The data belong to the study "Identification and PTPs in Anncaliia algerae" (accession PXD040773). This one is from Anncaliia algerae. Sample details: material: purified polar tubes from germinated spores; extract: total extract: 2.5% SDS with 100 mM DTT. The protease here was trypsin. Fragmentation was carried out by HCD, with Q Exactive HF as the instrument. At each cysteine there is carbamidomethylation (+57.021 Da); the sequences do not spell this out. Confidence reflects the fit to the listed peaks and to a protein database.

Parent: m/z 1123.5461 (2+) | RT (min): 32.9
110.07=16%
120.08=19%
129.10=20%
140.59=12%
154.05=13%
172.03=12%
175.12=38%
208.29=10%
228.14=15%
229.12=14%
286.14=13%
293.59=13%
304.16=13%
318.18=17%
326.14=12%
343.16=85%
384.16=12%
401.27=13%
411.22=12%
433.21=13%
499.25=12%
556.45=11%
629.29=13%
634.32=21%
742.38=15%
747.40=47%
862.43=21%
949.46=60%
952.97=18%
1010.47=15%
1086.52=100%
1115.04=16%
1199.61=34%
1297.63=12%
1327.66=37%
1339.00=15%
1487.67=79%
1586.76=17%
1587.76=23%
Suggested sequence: LNDLGFVCGAIHSDLTQTER (99%)
Mods: only the fixed ones
Calculated mass: 2245.0797 Da
Bond coverage: 13 of 19
Observed mass: 2245.078 Da
Stretches of unproven order: L1-N2, L4-F6, G9-A10, T16-T18
Assignments:
y1 175.12
y2 304.16
y5 634.32
y6 747.40
y7 862.43
y8 949.46
y9 1086.52
y10 1199.61
y12 1327.66
y13 1487.67
y14 1586.76
b2 228.14
b3 343.16
b12 1297.63
b3-NH3 326.14
b7-NH3 742.38
parent-NH3²⁺ 1115.04
int(DL) 229.12
int(DLG) 286.14
int(LGF) 318.18
int(DLGF) 433.21
imm H 110.07
imm F 120.08
y14+i 1587.76